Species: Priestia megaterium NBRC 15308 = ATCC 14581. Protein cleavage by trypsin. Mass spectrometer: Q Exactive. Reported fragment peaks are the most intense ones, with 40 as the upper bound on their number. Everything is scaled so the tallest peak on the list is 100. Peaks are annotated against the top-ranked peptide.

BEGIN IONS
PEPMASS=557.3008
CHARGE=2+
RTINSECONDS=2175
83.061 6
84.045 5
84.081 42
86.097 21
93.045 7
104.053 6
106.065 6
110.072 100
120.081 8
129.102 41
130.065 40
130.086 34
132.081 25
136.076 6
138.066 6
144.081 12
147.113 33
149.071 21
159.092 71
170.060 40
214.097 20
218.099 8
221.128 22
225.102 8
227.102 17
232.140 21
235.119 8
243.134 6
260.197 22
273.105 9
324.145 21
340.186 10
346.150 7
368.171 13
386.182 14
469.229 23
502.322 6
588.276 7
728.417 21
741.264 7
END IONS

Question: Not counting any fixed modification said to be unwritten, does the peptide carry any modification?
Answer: Modifications to report: none.

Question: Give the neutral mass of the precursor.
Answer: The value is 1112.587 Da, the product of (m/z − 1.00728) and 2.

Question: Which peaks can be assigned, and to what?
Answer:
| m/z | ion |
|---|---|
| 110.072 | Imm-H |
| 84.081 | Imm-K-NH3 |
| 129.102 | y1-H2O |
| 130.086 | y1-NH3 |
| 147.113 | y1 |
| 469.229 | internal PEIE |
| 221.128 | a2 |
| 260.197 | y2 |
| 728.417 | y6 |
| 86.097 | Imm-L/I |
| 386.182 | b3 |
| 368.171 | b3-H2O |
| 340.186 | internal PEI |
| 120.081 | Imm-F |
| 502.322 | y4 |
| 84.045 | Imm-E-H2O |

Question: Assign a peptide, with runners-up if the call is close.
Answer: TFHPEIEIK
Assignment confidence: confident

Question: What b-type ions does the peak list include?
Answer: b3.

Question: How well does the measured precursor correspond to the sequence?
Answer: From the calculated m/z, 557.3006, an error of +0.4 ppm follows.

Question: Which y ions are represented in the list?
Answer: y1, y2, y4 and y6.